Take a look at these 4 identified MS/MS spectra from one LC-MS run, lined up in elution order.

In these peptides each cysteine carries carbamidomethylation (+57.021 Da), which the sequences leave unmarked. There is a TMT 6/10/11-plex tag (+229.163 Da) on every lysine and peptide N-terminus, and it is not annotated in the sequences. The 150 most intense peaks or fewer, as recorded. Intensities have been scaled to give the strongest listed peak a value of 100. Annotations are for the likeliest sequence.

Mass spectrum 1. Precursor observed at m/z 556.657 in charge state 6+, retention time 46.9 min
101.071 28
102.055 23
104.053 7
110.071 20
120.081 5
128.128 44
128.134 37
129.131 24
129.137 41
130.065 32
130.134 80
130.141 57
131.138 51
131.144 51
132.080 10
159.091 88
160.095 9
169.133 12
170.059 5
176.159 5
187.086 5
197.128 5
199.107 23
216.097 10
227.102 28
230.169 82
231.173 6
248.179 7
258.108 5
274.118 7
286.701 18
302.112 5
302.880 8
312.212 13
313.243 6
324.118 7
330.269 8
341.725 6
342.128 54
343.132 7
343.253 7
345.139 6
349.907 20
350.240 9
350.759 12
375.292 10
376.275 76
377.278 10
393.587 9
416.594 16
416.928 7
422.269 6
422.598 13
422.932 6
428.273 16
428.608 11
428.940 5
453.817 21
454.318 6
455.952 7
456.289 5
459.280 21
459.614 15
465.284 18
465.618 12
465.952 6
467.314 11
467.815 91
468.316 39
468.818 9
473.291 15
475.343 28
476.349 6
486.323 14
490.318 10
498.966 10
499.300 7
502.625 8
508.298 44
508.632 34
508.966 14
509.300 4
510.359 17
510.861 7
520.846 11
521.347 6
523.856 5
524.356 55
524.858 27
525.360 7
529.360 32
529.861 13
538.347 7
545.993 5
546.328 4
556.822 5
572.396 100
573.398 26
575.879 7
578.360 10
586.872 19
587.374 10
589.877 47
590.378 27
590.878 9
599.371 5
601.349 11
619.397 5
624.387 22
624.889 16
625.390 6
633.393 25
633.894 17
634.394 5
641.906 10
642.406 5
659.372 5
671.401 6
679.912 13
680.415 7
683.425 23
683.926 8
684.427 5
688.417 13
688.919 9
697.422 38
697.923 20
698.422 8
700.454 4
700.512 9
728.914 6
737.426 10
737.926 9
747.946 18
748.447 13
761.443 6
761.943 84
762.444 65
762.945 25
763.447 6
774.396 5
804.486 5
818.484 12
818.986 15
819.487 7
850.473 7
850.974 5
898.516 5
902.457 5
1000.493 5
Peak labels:
- imm(Q), 101.071
- imm(E), 102.055
- imm(M), 104.053
- imm(H), 110.071
- reporter, 128.128
- reporter, 128.134
- reporter, 129.131
- reporter, 129.137
- reporter, 130.134
- reporter, 130.141
- reporter, 131.138
- reporter, 131.144
- imm(W), 159.091
- imm(W) iso1, 160.095
- PV-CO internal, 169.133
- PV internal, 197.128
- PE-CO internal, 199.107
- SQ internal, 216.097
- PE internal, 227.102
- whole tag, 230.169
- whole tag iso1, 231.173
- QE internal, 258.108
- DW-CO internal, 274.118
- y3++, 286.701
- DW internal, 302.112
- b4+++, 312.212
- PED-H2O internal, 324.118
- PED internal, 342.128
- PED internal iso1, 343.132
- b1+, 343.253
- SQE internal, 345.139
- b5+++, 349.907
- b5+++ iso1, 350.240
- b2++, 350.759
- y1+, 376.275
- y1+ iso1, 377.278
- b6+++, 393.587
- b7+++, 422.598
- b7+++ iso1, 422.932
- b8+++, 465.284
- b8+++ iso1, 465.618
- b8+++ iso2, 465.952
- b4++, 467.815
- b4++ iso1, 468.316
- b4++ iso2, 468.818
- DK internal, 473.291
- y2+, 475.343
- y2+ iso1, 476.349
- KQ internal, 486.323
- b9+++, 508.298
- b9+++ iso1, 508.632
- b9+++ iso2, 508.966
- b9+++ iso3, 509.300
- y5-NH3++, 520.846
- y5-NH3++ iso1, 521.347
- b5++, 524.356
- b5++ iso1, 524.858
- b5++ iso2, 525.360
- y5++, 529.360
- y5++ iso1, 529.861
- b10+++, 545.993
- b10+++ iso1, 546.328
- y3+, 572.396
- y3+ iso1, 573.398
- y6-NH3++, 578.360
- y6++, 586.872
- y6++ iso1, 587.374
- b6++, 589.877
- b6++ iso1, 590.378
- b6++ iso2, 590.878
- DKQ internal, 601.349
- b7-H2O++, 624.387
- b7-H2O++ iso1, 624.889
- b7-H2O++ iso2, 625.390
- b7++, 633.393
- b7++ iso1, 633.894
- b7++ iso2, 634.394
- WDK internal, 659.372
- y7-NH3++, 671.401
- y7++, 679.912
- y7++ iso1, 680.415
- y4-NH3+, 683.425
- y4-NH3+ iso1, 684.427
- b8-H2O++, 688.417
- b8-H2O++ iso1, 688.919
- b8++, 697.422
- b8++ iso1, 697.923
- b8++ iso2, 698.422
- y4+, 700.454
- b2+, 700.512
- y8-NH3++, 728.914
- y8++, 737.426
- y8++ iso1, 737.926
- b9++, 761.943
- b9++ iso1, 762.444
- b9++ iso2, 762.945
- b9++ iso3, 763.447
- DWDK internal, 774.396
- b10++, 818.484
- b10++ iso1, 818.986
- b10++ iso2, 819.487
- y10++, 850.473
- y10++ iso1, 850.974
- PEDWDK internal, 1000.493
Potential peptides:
1. IKPHLMSQELPEDWDKQPVK | 0.99
Modified residues: only the fixed ones; Formula: C141[13C]16H252N32[15N]4O40S; Share of listed intensity explained: 84%; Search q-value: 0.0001; Taxon: Homo sapiens; Neutral mass: 3333.898 Da; Stretches of unproven order: P3-H4, P11-E12

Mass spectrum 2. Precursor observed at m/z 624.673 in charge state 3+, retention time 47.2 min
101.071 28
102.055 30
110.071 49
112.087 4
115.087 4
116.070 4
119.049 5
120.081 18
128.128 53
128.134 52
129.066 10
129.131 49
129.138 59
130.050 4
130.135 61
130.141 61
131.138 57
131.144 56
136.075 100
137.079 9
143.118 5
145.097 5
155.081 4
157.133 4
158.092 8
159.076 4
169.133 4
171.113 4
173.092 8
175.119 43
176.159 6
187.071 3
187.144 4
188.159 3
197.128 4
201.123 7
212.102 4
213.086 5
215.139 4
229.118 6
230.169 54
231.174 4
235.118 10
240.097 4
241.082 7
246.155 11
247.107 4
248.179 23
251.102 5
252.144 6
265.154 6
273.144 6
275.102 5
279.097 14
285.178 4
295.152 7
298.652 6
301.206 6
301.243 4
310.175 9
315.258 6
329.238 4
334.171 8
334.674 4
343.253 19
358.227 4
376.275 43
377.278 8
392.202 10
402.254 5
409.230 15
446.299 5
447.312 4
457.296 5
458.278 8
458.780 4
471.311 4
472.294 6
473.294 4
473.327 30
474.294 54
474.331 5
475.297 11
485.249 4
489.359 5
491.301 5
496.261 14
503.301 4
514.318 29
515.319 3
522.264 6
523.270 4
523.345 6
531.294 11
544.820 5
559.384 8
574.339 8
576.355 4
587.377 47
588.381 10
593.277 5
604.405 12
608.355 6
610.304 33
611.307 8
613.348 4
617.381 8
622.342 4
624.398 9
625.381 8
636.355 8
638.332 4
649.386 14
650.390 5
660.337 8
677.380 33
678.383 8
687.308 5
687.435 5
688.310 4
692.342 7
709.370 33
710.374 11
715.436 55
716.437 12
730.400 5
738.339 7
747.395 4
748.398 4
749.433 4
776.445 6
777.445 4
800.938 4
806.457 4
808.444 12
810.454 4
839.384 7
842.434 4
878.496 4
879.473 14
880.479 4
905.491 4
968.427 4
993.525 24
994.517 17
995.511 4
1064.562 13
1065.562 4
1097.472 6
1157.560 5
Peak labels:
- imm(Q), 101.071
- imm(H), 110.071
- imm(R-NH3), 112.087
- reporter, 128.128
- reporter, 128.134
- reporter, 129.131
- reporter, 129.138
- reporter, 130.135
- reporter, 130.141
- reporter, 131.138
- reporter, 131.144
- imm(Y), 136.075
- imm(Y) iso1, 137.079
- AV-CO internal, 143.118
- y1-NH3+, 158.092
- DA-CO internal, 159.076
- AV internal, 171.113
- y1+, 175.119
- DA internal, 187.071
- whole tag, 230.169
- whole tag iso1, 231.174
- PH internal, 235.118
- YD-CO internal, 251.102
- YD internal, 279.097
- y2-NH3+, 295.152
- a1+, 315.258
- b1+, 343.253
- y3-NH3+, 392.202
- y3+, 409.230
- a2+, 446.299
- b2+, 474.294
- b2+ iso1, 475.297
- y4+, 496.261
- a3+, 559.384
- b3+, 587.377
- b3+ iso1, 588.381
- y5-NH3+, 593.277
- y5+, 610.304
- y5+ iso1, 611.307
- y6-NH3+, 692.342
- y6+, 709.370
- y6+ iso1, 710.374
- b4+, 715.436
- b4+ iso1, 716.437
- y7+, 808.444
- b5+, 878.496
- y8+, 879.473
- y8+ iso1, 880.479
- b6+, 993.525
- b7+, 1064.562
- b7+ iso1, 1065.562
- y10+, 1157.560
Potential peptides:
1. LMLQYDAVVNSPHR | 0.99
Modified residues: only the fixed ones; Formula: C80[13C]4H135N22[15N]O23S; Share of listed intensity explained: 63%; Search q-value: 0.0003; Taxon: Homo sapiens; Neutral mass: 1870.997 Da; Stretches of unproven order: P12-H13

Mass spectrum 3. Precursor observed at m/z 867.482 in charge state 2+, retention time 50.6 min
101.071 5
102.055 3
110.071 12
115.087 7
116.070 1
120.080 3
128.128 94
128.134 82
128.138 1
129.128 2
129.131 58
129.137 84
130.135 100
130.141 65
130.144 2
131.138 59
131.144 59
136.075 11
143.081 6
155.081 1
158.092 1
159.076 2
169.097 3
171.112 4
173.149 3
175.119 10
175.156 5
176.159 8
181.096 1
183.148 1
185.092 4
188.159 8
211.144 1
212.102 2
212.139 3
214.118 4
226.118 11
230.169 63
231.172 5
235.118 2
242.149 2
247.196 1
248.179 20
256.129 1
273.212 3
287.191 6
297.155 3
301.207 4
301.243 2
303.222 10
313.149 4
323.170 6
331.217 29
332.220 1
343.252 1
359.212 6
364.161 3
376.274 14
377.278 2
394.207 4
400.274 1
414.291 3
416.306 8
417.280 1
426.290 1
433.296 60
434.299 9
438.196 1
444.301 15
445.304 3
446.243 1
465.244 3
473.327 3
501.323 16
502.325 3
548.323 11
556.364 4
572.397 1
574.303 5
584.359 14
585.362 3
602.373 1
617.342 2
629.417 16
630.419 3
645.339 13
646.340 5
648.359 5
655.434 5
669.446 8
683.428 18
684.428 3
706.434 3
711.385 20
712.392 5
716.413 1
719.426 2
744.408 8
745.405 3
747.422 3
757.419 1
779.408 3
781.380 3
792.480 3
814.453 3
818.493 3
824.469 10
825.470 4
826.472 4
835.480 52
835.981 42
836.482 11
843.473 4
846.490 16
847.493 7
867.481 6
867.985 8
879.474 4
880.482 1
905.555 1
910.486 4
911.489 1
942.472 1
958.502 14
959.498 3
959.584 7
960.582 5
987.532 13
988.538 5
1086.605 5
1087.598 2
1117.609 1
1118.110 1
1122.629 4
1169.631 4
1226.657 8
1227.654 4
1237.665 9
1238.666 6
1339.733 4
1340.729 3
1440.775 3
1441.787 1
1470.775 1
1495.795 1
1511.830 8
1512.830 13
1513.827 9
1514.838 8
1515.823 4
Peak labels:
- reporter, 128.128
- reporter, 128.134
- reporter, 128.138
- reporter, 129.128
- reporter, 129.131
- reporter, 129.137
- reporter, 130.135
- reporter, 130.141
- reporter, 130.144
- reporter, 131.138
- reporter, 131.144
- imm(Y), 136.075
- whole tag, 230.169
- whole tag iso1, 231.172
- a1+, 303.222
- b1+, 331.217
- b1+ iso1, 332.220
- y1+, 376.274
- y1+ iso1, 377.278
- a2+, 416.306
- b2-H2O+, 426.290
- y2+, 433.296
- y2+ iso1, 434.299
- b2+, 444.301
- b2+ iso1, 445.304
- a3+, 473.327
- b3+, 501.323
- b3+ iso1, 502.325
- y3+, 548.323
- b4-CH4SO+, 584.359
- b4-CH4SO+ iso1, 585.362
- b4+, 648.359
- b5-CH4SO+, 683.428
- b5-CH4SO+ iso1, 684.428
- y4+, 711.385
- y4+ iso1, 712.392
- a5+, 719.426
- b5+, 747.422
- y5+, 824.469
- y5+ iso1, 825.470
- y5+ iso2, 826.472
- precursor-CH4SO++, 835.480
- precursor-CH4SO++ iso1, 835.981
- precursor-CH4SO++ iso2, 836.482
- b6-CH4SO+, 846.490
- b6-CH4SO+ iso1, 847.493
- precursor++, 867.481
- precursor++ iso1, 867.985
- b6+, 910.486
- b6+ iso1, 911.489
- y6+, 987.532
- y6+ iso1, 988.538
- y7+, 1086.605
- b8-CH4SO+, 1122.629
- y8-CH4SO+, 1169.631
- y9-CH4SO+, 1226.657
- y9-CH4SO+ iso1, 1227.654
- b9-CH4SO+, 1237.665
- b9-CH4SO+ iso1, 1238.666
- y10-CH4SO+, 1339.733
- y10-CH4SO+ iso1, 1340.729
Potential peptides:
1. TLGM[Oxidation]VYIYDGK | 0.99
Modified residues: oxidation on M4; Formula: C74[13C]8H130N14[15N]2O22S; Share of listed intensity explained: 76%; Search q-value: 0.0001; Taxon: Homo sapiens; Neutral mass: 1732.949 Da; Stretches of unproven order: none

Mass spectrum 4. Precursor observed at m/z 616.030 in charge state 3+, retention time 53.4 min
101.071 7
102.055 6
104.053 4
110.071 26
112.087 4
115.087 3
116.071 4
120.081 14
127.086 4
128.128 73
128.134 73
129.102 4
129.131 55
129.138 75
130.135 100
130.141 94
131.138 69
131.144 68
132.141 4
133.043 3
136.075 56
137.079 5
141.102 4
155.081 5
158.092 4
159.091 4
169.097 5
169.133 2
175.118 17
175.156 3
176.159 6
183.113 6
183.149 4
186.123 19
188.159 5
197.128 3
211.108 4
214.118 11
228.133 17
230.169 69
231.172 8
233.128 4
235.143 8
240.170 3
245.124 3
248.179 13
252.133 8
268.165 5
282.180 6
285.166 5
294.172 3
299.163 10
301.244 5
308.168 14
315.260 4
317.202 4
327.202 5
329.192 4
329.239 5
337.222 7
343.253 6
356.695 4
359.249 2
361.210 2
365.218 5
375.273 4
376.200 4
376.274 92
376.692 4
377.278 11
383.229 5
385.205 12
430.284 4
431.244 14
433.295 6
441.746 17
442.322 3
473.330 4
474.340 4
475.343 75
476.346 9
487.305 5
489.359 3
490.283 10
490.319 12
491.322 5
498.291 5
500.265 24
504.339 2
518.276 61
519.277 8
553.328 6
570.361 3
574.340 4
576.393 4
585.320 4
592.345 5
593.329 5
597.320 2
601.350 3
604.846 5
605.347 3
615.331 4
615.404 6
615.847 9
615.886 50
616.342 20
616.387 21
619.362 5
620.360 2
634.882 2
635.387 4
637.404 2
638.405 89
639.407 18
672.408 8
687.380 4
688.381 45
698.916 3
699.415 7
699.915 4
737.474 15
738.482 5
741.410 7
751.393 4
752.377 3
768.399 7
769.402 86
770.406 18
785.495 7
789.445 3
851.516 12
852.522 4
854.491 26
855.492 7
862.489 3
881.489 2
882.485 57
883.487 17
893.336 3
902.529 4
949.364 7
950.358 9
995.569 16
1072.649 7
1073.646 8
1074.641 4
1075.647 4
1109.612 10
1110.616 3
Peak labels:
- PG-CO internal, 127.086
- reporter, 128.128
- reporter, 128.134
- reporter, 129.131
- reporter, 129.138
- reporter, 130.135
- reporter, 130.141
- reporter, 131.138
- reporter, 131.144
- reporter iso1, 132.141
- imm(Y), 136.075
- imm(Y) iso1, 137.079
- PG internal, 155.081
- NV-CO internal, 186.123
- NV internal, 214.118
- LN internal, 228.133
- whole tag, 230.169
- whole tag iso1, 231.172
- PPG internal, 252.133
- PGL internal, 268.165
- b1+, 317.202
- LNV internal, 327.202
- y1-NH3+, 359.249
- PPGL internal, 365.218
- y1+, 376.274
- y1+ iso1, 377.278
- b2+, 431.244
- y2+, 475.343
- y2+ iso1, 476.346
- a3+, 490.283
- b3-H2O+, 500.265
- b3+, 518.276
- b3+ iso1, 519.277
- PPGLLN internal, 592.345
- b4-H2O+, 597.320
- y3+, 638.405
- y3+ iso1, 639.407
- y11-H2O++, 699.415
- y11-H2O++ iso1, 699.915
- y4+, 737.474
- y4+ iso1, 738.482
- a6+, 741.410
- b6-H2O+, 751.393
- b6-NH3+, 752.377
- b6+, 769.402
- b6+ iso1, 770.406
- y5+, 851.516
- y5+ iso1, 852.522
- a7+, 854.491
- a7+ iso1, 855.492
- b7+, 882.485
- b7+ iso1, 883.487
- b8+, 995.569
- b9+, 1109.612
- b9+ iso1, 1110.616
Potential peptides:
1. SNSPPGLLNVYVK | 0.90
Modified residues: only the fixed ones; Formula: C79[13C]8H142N18[15N]2O23; Share of listed intensity explained: 71%; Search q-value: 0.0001; Taxon: Homo sapiens; Neutral mass: 1845.068 Da; Stretches of unproven order: P4-G6

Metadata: Species of origin: Homo sapiens. Sample conditions: strain: A549; material: cells; time: 3 days after transfection; medium: DMEM with 10% fetal calf serum; mixed conditions: siControl and siKMT9alpha knock-down, 4 replicates each. Proteins were cut into peptides with trypsin. Data were collected with HCD fragmentation on Q Exactive.